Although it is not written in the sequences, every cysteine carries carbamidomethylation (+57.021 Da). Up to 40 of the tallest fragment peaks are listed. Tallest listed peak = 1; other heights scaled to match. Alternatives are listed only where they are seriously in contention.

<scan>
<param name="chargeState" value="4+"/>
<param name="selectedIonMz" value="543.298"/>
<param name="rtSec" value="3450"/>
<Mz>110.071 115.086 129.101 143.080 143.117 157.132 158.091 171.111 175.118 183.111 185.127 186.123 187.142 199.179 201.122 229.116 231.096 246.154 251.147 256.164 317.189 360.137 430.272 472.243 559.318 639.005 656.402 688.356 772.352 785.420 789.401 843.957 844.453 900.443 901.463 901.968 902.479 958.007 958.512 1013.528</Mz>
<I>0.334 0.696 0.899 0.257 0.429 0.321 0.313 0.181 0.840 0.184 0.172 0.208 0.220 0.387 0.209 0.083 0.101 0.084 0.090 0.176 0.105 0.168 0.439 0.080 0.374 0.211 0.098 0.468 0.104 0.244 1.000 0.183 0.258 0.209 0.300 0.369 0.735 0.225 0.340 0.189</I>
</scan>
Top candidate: AAILDSVREQGKLTEELAAR, 0.99
Formula: C92H160N28O32 | Share of listed intensity explained: 70% | Backbone bonds with an ion: 12 of 19 | Source protein: Transcriptional accessory protein (SCO6743, Q9X7P9) | Position in protein: 74-93 | Measured neutral mass: 2169.163 Da | Stretches of unproven order: S6-K12
Peak annotations: 115.086 a_2; 143.080 b_2; 157.132 int. AI-CO; 158.091 y_1-NH3; 175.118 y_1; 185.127 int. AI; 186.123 int. GK; 201.122 int. LD-CO; 229.116 int. LD; 231.096 int. TE; 246.154 y_2; 256.164 b_3; 317.189 y_3; 360.137 int. TEE; 430.272 y_4; 559.318 y_5; 639.005 y_17+++; 688.356 y_6; 789.401 y_7; 843.957 y_15++; 844.453 y_15++ 13C; 901.463 y_16++; 901.968 y_16++ 13C; 902.479 y_8; 958.007 y_17++; 958.512 y_17++ 13C

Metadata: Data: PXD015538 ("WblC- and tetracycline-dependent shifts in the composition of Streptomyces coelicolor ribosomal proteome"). The sample was sourced from Streptomyces coelicolor A3(2). Sample conditions: strain: A3(2); material: 70S ribosome fraction; genotype: wild type; treatment: untreated. Protein digestion was performed with trypsin. Fragment spectra were generated by HCD and measured on Q Exactive.